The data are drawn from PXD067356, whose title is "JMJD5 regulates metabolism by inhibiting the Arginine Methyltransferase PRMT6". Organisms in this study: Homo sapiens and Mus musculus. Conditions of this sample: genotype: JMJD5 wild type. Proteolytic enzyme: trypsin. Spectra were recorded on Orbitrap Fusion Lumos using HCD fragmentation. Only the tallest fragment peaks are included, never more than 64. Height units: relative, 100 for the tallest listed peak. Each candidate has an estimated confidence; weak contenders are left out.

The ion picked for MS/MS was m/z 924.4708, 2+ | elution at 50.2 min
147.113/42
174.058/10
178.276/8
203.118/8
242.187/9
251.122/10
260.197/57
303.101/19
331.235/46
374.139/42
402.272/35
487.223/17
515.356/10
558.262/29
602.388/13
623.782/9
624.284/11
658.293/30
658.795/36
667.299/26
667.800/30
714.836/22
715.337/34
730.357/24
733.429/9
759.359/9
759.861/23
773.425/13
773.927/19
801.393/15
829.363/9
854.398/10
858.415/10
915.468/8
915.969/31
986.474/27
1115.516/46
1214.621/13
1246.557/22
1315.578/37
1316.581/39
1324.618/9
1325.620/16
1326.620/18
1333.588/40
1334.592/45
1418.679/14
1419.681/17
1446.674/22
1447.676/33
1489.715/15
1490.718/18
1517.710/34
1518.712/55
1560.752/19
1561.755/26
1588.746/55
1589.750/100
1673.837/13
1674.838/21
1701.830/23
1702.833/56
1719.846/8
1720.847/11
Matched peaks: {"y1 +K": 147.11, "y2 +L": 260.20, "y3 +A": 331.24, "y4 +A": 402.27, "y5 +L": 515.36, "y6 +S": 602.39, "y7 +M": 733.43, "y15^2": 773.43, "b1 +[+42.0106]-M": 174.06, "b2 +E": 303.10, "b3 +A": 374.14, "b4 +L": 487.22, "b6 +SR": 730.36, "b7 +A": 801.39, "b8 +G": 858.42, "b9 +Q": 986.47, "b10 +E": 1115.52, "b10^2": 558.26, "b11 +M": 1246.56, "b11^2": 623.78, "b12 +S": 1333.59, "b12^2": 667.30, "b13 +L": 1446.67, "b14 +A": 1517.71, "b14^2": 759.36, "b15 +A": 1588.75, "b16 +L": 1701.83, "y2-H2O": 242.19, "b12-H2O": 1315.58, "b12-H2O^2": 658.29, "b13-H2O^2": 714.84, "a13": 1418.68, "a14": 1489.72, "a15": 1560.75, "a16": 1673.84, "prec-H2O^2": 915.47, "b11^2 isotope": 624.28, "b12-H2O^2 isotope": 658.80, "b12^2 isotope": 667.80, "b13-H2O^2 isotope": 715.34, "y15^2 isotope": 773.93, "b12-H2O isotope": 1316.58, "b12 isotope": 1334.59, "a13 isotope": 1419.68, "b13 isotope": 1447.68, "a14 isotope": 1490.72, "b14 isotope": 1518.71, "a15 isotope": 1561.76, "b15 isotope": 1589.75, "a16 isotope": 1674.84}
Best match: [+42.0106]-MEALSRAGQEMSLAALK
Assignment confidence: near certain
Calculated monoisotopic mass: 1846.9281 Da; Explained intensity: 86%; Cleavages seen: 15 of 16; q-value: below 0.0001; Species: Homo sapiens; Neutral mass: 1846.927 Da